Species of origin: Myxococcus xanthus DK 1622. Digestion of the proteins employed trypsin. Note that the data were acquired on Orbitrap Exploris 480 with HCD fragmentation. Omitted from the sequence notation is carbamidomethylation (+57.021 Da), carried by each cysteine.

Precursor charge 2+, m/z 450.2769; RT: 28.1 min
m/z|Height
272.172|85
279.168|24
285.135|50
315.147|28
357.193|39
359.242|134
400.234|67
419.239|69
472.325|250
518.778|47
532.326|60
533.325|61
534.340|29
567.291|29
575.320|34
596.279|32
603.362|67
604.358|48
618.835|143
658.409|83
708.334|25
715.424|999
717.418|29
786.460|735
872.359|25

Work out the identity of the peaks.
y3 +LAR at 359.242; y4 +L at 472.325; y5 +W at 658.409; y6 +G at 715.424; y7 +A at 786.460; internal-AGW at 315.147; internal-GWL at 357.193

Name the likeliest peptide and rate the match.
{"IAGWLLAR": "99%"}